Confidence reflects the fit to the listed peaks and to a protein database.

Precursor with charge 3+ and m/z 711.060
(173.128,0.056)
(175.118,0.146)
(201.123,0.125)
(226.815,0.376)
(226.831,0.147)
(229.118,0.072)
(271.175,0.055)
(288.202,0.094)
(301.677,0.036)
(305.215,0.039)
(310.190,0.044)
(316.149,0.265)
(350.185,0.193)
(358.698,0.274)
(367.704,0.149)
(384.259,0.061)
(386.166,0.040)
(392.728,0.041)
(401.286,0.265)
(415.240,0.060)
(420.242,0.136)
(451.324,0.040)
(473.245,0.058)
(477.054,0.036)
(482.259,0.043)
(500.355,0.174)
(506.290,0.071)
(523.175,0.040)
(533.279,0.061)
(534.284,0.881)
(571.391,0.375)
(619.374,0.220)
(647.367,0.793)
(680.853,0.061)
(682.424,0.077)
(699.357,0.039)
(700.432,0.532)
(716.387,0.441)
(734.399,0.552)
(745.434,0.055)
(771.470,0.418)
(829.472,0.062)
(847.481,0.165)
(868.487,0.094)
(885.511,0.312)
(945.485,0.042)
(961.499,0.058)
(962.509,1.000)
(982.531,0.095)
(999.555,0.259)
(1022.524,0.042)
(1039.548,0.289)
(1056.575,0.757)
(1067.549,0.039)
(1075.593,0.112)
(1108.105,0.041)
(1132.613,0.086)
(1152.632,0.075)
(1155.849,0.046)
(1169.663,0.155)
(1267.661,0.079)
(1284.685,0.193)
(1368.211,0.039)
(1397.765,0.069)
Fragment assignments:
175.118	y1
288.202	y2
401.286	y3
500.355	y4
571.391	y5
700.432	y6
771.470	y7
885.511	y8
999.555	y9
1056.575	y10
1169.663	y11
1284.685	y12
1397.765	y13
420.242	b1
534.284	b2
647.367	b3
734.399	b4
847.481	b5
962.509	b6
1075.593	b7
1132.613	b8
271.175	y2-NH3
384.259	y3-NH3
682.424	y6-H2O
868.487	y8-NH3
982.531	y9-NH3
1039.548	y10-NH3
1152.632	y11-NH3
1267.661	y12-NH3
716.387	b4-H2O
829.472	b5-H2O
945.485	b6-NH3
506.290	a2
619.374	a3
173.128	int(IS-CO)
201.123	int(IS)
229.118	int(LD)
316.149	int(SLD)
386.166	int(NAEA)
305.215	cleaved tag
Peptide: [+304.2071]-DNISLDLGNNAEAVILR - confident, 99%
Modifications: a TMTpro tag on the N-terminus
Chemical formula: C85[13C]7H156N24[15N]2O31
Intensity explained: 83%
Bonds covered: 16 of 16
Order not shown by the fragments: none

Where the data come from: Enzyme used for proteolysis: trypsin. Data were collected on Orbitrap Fusion Lumos.